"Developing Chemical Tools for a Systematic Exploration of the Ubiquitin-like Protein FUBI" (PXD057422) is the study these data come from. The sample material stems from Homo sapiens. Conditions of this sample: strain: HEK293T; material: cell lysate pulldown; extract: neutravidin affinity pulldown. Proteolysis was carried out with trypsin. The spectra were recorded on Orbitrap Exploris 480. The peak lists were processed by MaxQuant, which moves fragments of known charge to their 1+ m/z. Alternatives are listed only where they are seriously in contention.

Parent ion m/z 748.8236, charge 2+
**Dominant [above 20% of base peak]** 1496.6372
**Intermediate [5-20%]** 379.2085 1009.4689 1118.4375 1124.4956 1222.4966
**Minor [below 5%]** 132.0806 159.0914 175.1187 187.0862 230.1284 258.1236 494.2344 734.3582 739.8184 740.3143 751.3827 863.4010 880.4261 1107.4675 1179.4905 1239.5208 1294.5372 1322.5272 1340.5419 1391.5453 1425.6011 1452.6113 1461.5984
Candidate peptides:
1. AWDDEETRDGFR 99%
Mods: none
Elemental formula: C63H89N19O24
Calculated mass: 1495.6328 Da
Error: -0.1 ppm
Share of listed intensity explained: 94%
From protein: Propionyl-CoA carboxylase alpha chain, mitochondrial (PCCA, P05165)
Location: 232-243
Termini: one end was not made by the enzyme
Order not shown by the fragments: T7-R8, G10-F11
Assigned peaks: {"imm(W)": 159.0914, "y1": 175.1187, "a2": 230.1284, "b2": 258.1236, "y3": 379.2085, "y4": 494.2344, "y6-NH3": 734.3582, "p-H2O++": 739.8184, "p-NH3++": 740.3143, "y6": 751.3827, "y7-NH3": 863.4010, "y7": 880.4261, "y8": 1009.4689, "y9-NH3": 1107.4675, "b9": 1118.4375, "y9": 1124.4956, "y10-NH3": 1222.4966, "y10": 1239.5208, "a11": 1294.5372, "b11": 1322.5272, "y11": 1425.6011, "p": 1496.6372}